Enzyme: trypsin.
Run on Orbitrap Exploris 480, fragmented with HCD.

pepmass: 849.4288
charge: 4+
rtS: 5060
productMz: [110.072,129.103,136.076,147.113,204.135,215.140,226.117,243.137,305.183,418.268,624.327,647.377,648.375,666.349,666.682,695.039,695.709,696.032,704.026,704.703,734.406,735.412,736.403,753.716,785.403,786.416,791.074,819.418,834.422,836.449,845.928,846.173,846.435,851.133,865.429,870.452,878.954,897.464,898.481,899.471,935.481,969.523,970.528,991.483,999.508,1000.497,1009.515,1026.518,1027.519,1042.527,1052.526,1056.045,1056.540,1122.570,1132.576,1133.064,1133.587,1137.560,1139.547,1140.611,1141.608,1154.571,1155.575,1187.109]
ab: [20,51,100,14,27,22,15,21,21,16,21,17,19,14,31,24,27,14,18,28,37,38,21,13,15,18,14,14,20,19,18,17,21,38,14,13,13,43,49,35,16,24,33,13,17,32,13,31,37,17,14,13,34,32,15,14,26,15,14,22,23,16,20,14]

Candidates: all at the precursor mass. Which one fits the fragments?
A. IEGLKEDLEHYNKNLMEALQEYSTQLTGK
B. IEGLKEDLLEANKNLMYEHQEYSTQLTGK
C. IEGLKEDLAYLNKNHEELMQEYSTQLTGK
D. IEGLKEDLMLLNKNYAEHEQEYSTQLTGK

Answer C: IEGLKEDLAYLNKNHEELMQEYSTQLTGK. Match counts for b and y ions: 13 for A, 14 for B, 16 for C and 14 for D.

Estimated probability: 99%
Labelled peaks: 136.076 = imm Y; 129.103 = y1-H2O; 898.481 = b8; 897.464 = y8; 735.412 = b13-H2O^2; 1027.519 = y9 13C; 734.406 = y7; 666.682 = b17^3 13C; 1026.518 = y9; 204.135 = y2; 969.523 = b9; 215.140 = a2; 243.137 = b2; 305.183 = y3; 1155.575 = y10 13C; 110.072 = imm H; 704.026 = b18^3; 647.377 = y6; 418.268 = y4; 1154.571 = y10; 785.403 = b7; 1137.560 = y10-NH3; 1132.576 = b10; 666.349 = b17^3; 147.113 = y1